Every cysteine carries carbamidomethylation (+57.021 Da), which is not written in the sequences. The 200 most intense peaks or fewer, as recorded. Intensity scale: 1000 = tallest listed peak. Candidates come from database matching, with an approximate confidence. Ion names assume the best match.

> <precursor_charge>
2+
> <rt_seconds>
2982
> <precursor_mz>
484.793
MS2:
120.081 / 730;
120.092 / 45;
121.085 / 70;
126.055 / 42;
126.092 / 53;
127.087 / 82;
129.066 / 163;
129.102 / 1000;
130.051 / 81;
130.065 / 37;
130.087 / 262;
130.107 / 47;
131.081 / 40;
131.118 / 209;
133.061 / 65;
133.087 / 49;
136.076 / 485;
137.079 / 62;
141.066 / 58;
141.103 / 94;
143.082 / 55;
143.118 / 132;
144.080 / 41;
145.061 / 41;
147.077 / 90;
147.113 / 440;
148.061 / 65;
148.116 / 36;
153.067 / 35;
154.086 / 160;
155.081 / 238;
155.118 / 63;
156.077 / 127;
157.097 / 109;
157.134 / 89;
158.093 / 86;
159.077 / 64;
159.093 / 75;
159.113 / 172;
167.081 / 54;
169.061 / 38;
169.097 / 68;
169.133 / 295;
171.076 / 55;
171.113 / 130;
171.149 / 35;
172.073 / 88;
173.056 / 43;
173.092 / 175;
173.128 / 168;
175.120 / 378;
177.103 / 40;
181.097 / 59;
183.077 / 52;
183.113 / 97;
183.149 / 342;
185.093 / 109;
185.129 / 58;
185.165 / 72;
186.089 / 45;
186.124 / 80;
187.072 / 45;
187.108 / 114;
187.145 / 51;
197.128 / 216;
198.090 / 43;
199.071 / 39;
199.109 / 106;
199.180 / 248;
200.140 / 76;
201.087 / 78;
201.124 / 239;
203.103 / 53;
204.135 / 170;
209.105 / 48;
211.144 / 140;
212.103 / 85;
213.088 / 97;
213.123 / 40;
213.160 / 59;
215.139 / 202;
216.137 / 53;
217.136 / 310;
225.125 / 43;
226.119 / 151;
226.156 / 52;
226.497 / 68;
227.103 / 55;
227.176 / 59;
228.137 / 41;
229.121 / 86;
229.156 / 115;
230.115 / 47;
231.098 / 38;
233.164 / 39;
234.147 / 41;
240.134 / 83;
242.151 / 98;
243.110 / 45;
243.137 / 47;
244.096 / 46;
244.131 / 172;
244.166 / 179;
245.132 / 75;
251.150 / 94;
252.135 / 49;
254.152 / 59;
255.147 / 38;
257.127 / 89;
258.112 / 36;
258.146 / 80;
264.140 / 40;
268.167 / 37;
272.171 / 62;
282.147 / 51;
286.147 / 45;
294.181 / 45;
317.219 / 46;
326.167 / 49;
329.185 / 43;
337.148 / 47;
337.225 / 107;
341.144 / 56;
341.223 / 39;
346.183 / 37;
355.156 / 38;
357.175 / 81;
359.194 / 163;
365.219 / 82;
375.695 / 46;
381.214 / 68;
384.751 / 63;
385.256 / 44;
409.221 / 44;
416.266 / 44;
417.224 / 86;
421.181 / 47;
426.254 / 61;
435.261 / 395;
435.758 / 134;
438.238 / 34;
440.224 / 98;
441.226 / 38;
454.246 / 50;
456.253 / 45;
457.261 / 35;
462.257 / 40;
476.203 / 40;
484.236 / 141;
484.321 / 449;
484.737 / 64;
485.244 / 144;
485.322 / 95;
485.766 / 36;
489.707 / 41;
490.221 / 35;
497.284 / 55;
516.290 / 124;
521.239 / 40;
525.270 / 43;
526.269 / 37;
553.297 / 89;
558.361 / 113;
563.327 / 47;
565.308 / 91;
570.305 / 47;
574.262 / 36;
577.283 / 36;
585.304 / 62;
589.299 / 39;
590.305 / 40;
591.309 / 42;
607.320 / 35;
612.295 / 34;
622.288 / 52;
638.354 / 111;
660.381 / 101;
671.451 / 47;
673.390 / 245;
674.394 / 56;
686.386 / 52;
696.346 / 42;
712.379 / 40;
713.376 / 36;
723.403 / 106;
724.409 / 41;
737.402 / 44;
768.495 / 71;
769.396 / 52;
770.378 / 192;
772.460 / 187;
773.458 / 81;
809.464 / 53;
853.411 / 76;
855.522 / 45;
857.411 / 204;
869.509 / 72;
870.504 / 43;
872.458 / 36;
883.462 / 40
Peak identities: 129.102 (y(1)-H2O) | 130.087 (y(1)-NH3) | 147.113 (y(1)) | 148.116 (y(1) isotope) | 169.133 (a(2)) | 186.124 (y(2)-H2O) | 187.108 (y(2)-NH3) | 197.128 (b(2)) | 204.135 (y(2)) | 317.219 (y(3)) | 426.254 (y(8)-H2O++) | 435.261 (y(8)++) | 435.758 (y(8)++ isotope) | 673.390 (y(6)) | 674.394 (y(6) isotope) | 772.460 (y(7)) | 773.458 (y(7) isotope) | 869.509 (y(8))
Likeliest peptide: VPVENLLGK
Conf.: probable
Modified residues: none
Elemental formula: C44H77N11O13
Monoisotopic mass: 967.5702 Da
Intensity explained: 20%
Bond coverage: 6 of 8
Observed mass: 967.571 Da
Stretches of unproven order: E4-L6

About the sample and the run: The sample was prepared from Sporothrix sp. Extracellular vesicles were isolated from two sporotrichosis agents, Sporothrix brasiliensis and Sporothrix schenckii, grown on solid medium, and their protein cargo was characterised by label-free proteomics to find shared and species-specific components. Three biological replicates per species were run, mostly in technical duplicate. The enzyme used for digestion was trypsin. Instrument: Orbitrap Exploris 480, HCD.